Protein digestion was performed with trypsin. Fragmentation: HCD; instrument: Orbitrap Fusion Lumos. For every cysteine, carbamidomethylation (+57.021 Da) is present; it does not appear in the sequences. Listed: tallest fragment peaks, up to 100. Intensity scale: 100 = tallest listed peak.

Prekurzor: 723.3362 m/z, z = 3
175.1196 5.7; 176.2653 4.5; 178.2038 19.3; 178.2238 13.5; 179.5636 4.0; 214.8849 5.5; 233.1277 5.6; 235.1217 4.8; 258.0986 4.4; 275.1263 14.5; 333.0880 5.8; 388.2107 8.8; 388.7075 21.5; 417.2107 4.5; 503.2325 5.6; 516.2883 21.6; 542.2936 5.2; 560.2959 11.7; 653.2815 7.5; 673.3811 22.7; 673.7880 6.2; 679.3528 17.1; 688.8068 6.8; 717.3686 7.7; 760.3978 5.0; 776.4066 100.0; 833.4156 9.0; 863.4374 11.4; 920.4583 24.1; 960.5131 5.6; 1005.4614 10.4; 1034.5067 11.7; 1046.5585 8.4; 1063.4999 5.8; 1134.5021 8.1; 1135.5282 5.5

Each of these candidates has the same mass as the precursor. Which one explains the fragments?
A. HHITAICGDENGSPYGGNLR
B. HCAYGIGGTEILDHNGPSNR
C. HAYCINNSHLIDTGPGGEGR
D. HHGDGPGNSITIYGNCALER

A = HHITAICGDENGSPYGGNLR. b and y ions matched in the spectrum: 18 for A, 1 for B, 1 for C and 2 for D.

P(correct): 99%
Peak identities: 175.1196 -> y1 | 275.1263 -> b2 | 333.0880 -> int. CGD | 388.2107 -> b3 | 388.7075 -> y7++ | 417.2107 -> b7++ | 503.2325 -> b9++ | 516.2883 -> y5 | 560.2959 -> b5 | 653.2815 -> b12++ | 673.3811 -> b6 | 679.3528 -> y6 | 776.4066 -> y7 | 833.4156 -> b7 | 863.4374 -> y8 | 920.4583 -> y9 | 1005.4614 -> b9 | 1034.5067 -> y10 | 1134.5021 -> b10